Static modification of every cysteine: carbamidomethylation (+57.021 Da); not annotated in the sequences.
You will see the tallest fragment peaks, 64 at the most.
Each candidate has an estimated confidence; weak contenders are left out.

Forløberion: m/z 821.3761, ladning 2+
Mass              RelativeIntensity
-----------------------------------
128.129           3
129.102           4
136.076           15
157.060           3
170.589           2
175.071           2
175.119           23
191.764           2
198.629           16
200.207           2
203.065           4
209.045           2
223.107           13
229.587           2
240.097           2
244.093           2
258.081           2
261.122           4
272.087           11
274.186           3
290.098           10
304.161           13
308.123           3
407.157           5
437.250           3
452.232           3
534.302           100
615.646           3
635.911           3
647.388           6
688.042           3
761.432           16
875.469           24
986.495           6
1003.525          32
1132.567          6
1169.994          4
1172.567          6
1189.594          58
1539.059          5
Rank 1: SDSYGEQNNLPYVR
Match confidence: 99%
Chemical formula: C70H104N20O26; Calculated mass: 1640.7431 Da; Intensity explained: 78%; Bond coverage: 12 of 13; Source protein: Putative 1-acylglycerol-3-phosphate acyltransferase (A0A3Q0KJG3); Precursor neutral mass: 1640.738 Da; Order not shown by the fragments: S1-D2
Peak identities: 136.08 = imm Y | 175.07 = a2 | 175.12 = y1 | 203.07 = b2 | 261.12 = internal PY | 272.09 = b3-18 | 274.19 = y2 | 290.10 = b3 | 308.12 = internal SYG | 437.25 = y3 | 534.30 = y4 | 647.39 = y5 | 761.43 = y6 | 875.47 = y7 | 986.50 = y8-17 | 1003.53 = y8 | 1132.57 = y9 | 1172.57 = y10-17 | 1189.59 = y10

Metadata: Sample: Schistosoma mansoni. The sample: material: esophageal fragment of adult worm; time: adult, 45 days after mouse infection. For digestion, trypsin was used. For these measurements the instrument was Q Exactive HF.